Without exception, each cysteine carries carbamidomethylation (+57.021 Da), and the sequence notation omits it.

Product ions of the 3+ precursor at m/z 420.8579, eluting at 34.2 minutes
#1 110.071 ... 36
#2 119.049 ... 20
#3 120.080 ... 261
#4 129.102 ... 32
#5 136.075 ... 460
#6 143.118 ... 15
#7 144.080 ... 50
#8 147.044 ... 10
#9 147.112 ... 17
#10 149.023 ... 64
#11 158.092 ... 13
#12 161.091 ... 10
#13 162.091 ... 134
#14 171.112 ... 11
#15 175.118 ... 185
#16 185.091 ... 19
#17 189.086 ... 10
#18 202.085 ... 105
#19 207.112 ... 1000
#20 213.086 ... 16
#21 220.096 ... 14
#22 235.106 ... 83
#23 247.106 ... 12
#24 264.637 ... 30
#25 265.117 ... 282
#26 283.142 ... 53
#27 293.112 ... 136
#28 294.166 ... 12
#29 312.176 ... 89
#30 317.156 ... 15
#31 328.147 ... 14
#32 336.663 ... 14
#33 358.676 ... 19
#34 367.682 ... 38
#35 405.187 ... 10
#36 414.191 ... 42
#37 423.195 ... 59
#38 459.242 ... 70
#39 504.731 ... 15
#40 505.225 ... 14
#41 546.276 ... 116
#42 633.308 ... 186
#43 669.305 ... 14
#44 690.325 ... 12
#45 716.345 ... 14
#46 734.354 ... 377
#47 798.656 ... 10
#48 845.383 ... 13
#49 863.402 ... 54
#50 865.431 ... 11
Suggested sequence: SFYETSSFHR
ID confidence: confident
Chemical formula: C57H77N15O18; Calculated mass: 1259.5571 Da; Error: -4.1 ppm; Explained intensity: 84%; Taxon: Homo sapiens; Measured neutral mass: 1259.552 Da
Peak assignments:
110.071 imm(H)
120.080 imm(F)
136.075 imm(Y)
158.092 y1-NH3
161.091 TS-CO internal
175.118 y1
189.086 TS internal
207.112 a2
235.106 b2
264.637 y4-H2O++
265.117 YE-CO internal
293.112 YE internal
294.166 y2-H2O
312.176 y2
317.156 y5++
358.676 y6-H2O++
367.682 y6++
423.195 y7-H2O++
459.242 y3
504.731 y8-H2O++
505.225 y8-NH3++
546.276 y4
633.308 y5
716.345 y6-H2O
734.354 y6
845.383 y7-H2O
863.402 y7

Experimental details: Sample origin: Homo sapiens. Fragmentation | HCD.